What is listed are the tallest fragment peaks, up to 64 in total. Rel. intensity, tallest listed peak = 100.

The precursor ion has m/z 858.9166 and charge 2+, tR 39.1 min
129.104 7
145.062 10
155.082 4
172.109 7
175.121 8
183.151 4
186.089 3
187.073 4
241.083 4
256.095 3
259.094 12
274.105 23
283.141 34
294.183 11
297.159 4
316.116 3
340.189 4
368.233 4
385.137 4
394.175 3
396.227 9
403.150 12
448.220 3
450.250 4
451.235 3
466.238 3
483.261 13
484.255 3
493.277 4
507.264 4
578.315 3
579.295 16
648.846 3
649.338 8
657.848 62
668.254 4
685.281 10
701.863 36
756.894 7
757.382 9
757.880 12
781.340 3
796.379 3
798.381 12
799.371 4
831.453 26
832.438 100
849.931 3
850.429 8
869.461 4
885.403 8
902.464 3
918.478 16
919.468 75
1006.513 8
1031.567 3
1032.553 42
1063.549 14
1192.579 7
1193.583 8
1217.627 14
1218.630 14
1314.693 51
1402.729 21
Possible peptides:
1. SGEEPGQLSPGVQ(deam)FQR 0.50
2. SGEEPGQLSPGVQFQ(deam)R 0.50
The peaks do not settle the modification site.
Protein: Cyclin-dependent kinase 18 (CDK18, Q07002)
Protein positions: 66-81
Organism: Homo sapiens
Observed mass: 1715.819 Da
Explained peaks under the best match: 175.121 = y1+, 450.250 = y3+, 579.295 = y4+, 832.438 = y7+, 919.468 = y8+, 1032.553 = y9+, 1217.627 = y11+, 1314.693 = y12+, 657.848 = y12++, 145.062 = b2+, 274.105 = b3+, 403.150 = b4+, 685.281 = b7+, 885.403 = b9+, 451.235 = y8-H2O++, 648.846 = y12-H2O++, 649.338 = y12-NH3++, 256.095 = b3-H2O+, 385.137 = b4-H2O+, 668.254 = b7-NH3+, 781.340 = b8-NH3+, 155.082 = int PG, 186.089 = int GQ, 187.073 = int GE, 241.083 = int EE-H2O, 259.094 = int EE, 283.141 = int PGQ, 316.116 = int GEE, 396.227 = int PGQL, 483.261 = int PGQLS, 1218.630 = y11+ M+1

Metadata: Sample organism: Homo sapiens. Method used for fragmentation: HCD.